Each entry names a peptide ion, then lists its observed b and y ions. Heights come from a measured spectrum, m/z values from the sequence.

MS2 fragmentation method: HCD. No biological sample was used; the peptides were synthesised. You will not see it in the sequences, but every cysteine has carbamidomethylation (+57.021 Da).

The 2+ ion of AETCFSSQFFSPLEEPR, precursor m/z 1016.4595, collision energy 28
175.119 40 <y1>
201.087 110 <b2>
272.172 559 <y2>
302.135 80 <b3>
401.214 270 <y3>
462.165 80 <b4>
530.257 120 <y4>
609.234 130 <b5>
643.341 40 <y5>
696.266 80 <b6>
740.394 999 <y6>
783.298 50 <b7>
827.426 949 <y7>
865.896 20 <y14++>
911.356 100 <b8>
916.420 50 <y15++>
974.494 679 <y8>
1058.425 130 <b9>
1121.563 639 <y9>
1205.493 70 <b10>
1249.621 240 <y10>
1292.525 50 <b11>
1336.653 370 <y11>
1423.685 450 <y12>
1570.754 150 <y13>

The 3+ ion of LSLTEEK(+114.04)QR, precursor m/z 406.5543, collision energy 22
175.119 90 <y1>
201.123 420 <b2>
273.161 40 <y3++>
303.178 230 <y2>
337.683 30 <y4++>
402.204 60 <y5++>
415.255 20 <b4>
452.728 619 <y6++>
509.270 719 <y7++>
545.315 180 <y3>
552.786 999 <y8++>
674.358 230 <y4>
803.401 300 <y5>
904.448 310 <y6>

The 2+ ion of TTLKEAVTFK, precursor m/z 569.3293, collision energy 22
147.113 290 <y1>
203.103 370 <b2>
294.181 260 <y2>
316.187 80 <b3>
395.229 230 <y3>
411.740 80 <y7++>
444.282 80 <b4>
468.282 999 <y8++>
494.297 90 <y4>
518.805 310 <y9++>
565.334 240 <y5>
573.324 140 <b5>
644.361 80 <b6>
694.377 619 <y6>
743.430 170 <b7>
822.472 529 <y7>
844.477 210 <b8>
935.556 410 <y8>
991.546 190 <b9>